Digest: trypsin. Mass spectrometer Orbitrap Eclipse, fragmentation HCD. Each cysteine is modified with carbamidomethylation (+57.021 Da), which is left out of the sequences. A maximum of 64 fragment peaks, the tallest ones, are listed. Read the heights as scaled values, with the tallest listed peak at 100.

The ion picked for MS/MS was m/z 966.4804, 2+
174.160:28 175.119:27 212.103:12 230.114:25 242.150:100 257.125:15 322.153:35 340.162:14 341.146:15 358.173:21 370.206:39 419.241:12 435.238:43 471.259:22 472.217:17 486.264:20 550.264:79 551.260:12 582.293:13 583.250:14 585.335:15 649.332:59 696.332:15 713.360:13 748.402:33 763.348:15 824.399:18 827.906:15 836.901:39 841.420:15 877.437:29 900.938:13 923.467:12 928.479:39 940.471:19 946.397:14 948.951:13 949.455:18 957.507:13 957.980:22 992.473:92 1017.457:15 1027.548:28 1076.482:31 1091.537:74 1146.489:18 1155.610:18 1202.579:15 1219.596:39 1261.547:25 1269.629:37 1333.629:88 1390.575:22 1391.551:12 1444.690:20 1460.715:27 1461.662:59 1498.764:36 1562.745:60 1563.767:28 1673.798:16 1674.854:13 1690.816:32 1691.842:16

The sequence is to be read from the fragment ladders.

Taking the precursor at m/z 966.4804 with its charge of 2+, we get a neutral mass of 1930.946 Da.

y ladder from the C-terminus, baseline water + proton = 19.018:
y1 175.119: +156.101 = R
y2 322.153: +147.034 = M(+15.99)
y3 435.238: +113.085 = L/I
y4 550.264: +115.026 = D
y5 649.332: +99.068 = V
y6 748.402: +99.070 = V
y7 877.437: +129.035 = E
y8 992.473: +115.036 = D
y9 1091.537: +99.064 = V
y10 1219.596: +128.059 = Q
y11 1333.629: +114.033 = N
y13 1562.745: +229.116 = a gap that fits Q + T (order open)
y14 1690.816: +128.071 = Q
From the last y ion to the intact peptide (MH+): 241.14 = a gap that fits L/I + Q (order open)

b-ion series, N-terminus onward, starting at 1.007 (a proton):
b2 242.150: +241.143 = a gap that fits L/I + Q (order open)
b3 370.206: +128.056 = Q
b4 471.259: +101.053 = T
b6 713.360: +242.101 = a gap that fits N + Q (order open)
b7 841.420: +128.060 = Q
b8 940.471: +99.051 = V

b 471.259 plus y 1333.629 differs from the neutral mass plus two protons by 128.07 = Q

Partial sequence: [gap 241.143]QTQNQVDEVVDLM[+15.9949]R. L stands for leucine or isoleucine, which have the same mass.

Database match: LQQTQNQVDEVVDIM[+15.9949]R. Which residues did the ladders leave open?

Gap 241.143 -> LQ (241.143)
Its calculated mass is 1930.942 Da, and the precursor gives 1930.946.

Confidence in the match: 99%
Fragment matches:
242.150,b2
992.473,y8
1333.629,y11
550.264,y4
1091.537,y9
1562.745,y13
649.332,y5
435.238,y3
1219.596,y10
370.206,b3
836.901,y14-H2O++
322.153,y2
748.402,y6
1690.816,y14
877.437,y7
175.119,y1
230.114,QT internal
957.980,prec-NH3++
471.259,b4
358.173,QQT internal
1444.690,y12-NH3
486.264,y4-CH4SO
940.471,b8
824.399,b7-NH3
472.217,QTQN internal
1673.798,y14-NH3
257.125,QQ internal
1202.579,y10-NH3
841.420,b7
696.332,b6-NH3
585.335,y5-CH4SO
340.162,QQT-H2O internal
713.360,b6
582.293,b5-NH3
900.938,y15-H2O++
212.103,QT-H2O internal
923.467,b8-NH3